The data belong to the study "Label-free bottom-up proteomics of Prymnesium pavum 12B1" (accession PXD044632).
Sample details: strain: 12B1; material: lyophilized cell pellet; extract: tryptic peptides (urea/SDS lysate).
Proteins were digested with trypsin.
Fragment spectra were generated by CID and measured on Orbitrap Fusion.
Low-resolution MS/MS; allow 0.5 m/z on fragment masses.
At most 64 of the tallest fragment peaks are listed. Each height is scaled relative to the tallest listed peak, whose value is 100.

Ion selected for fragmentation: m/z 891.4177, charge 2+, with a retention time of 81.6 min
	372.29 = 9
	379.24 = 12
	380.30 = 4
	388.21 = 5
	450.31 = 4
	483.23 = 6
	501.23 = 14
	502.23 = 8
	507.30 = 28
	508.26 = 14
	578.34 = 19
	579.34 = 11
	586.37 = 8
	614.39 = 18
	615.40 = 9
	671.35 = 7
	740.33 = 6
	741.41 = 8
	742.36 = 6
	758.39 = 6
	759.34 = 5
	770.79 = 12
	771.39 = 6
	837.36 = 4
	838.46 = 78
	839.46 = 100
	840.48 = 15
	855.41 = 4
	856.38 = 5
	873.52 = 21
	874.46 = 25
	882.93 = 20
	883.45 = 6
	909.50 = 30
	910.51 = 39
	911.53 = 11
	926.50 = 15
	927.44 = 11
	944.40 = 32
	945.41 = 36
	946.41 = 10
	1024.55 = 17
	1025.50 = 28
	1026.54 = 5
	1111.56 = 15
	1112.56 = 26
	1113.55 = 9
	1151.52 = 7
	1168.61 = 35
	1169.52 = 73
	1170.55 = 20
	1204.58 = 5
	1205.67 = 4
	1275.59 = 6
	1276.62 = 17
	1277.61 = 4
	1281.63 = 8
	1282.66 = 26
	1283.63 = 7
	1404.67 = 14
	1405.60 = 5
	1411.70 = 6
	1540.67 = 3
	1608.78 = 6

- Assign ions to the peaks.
  838.46 -> y8 | 1168.61 -> y12 | 944.40 -> b9 | 909.50 -> y9 | 507.30 -> y5 | 873.52 -> b8 | 578.34 -> y6 | 614.39 -> b5 | 1024.55 -> y10 | 1111.56 -> y11 | 926.50 -> b9-H2O | 501.23 -> b4 | 379.24 -> y3 | 927.44 -> b9-H2O isotope | 615.40 -> b5 isotope | 372.29 -> b3 | 1281.63 -> y13 | 586.37 -> a5 | 741.41 -> y7 | 671.35 -> b6 | 1151.52 -> y12-NH3 | 758.39 -> b7 | 1275.59 -> b12 | 740.33 -> b7-H2O | 483.23 -> b4-H2O | 856.38 -> b8-NH3 | 1204.58 -> b11 | 380.30 -> y3 isotope | 855.41 -> b8-H2O | 1205.67 -> b11 isotope | 450.31 -> y4

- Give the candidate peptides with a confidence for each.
  - IEEELGSDAPYAGAGFR (confidence 0.99)

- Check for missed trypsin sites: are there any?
  No missed sites.

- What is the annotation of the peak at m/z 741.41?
  For m/z 741.41, the assignment is y7: the last 7 residues (YAGAGFR), charge 1+.

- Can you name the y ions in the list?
  y3, y4, y5, y6, y7, y8, y9, y10, y11, y12 and y13.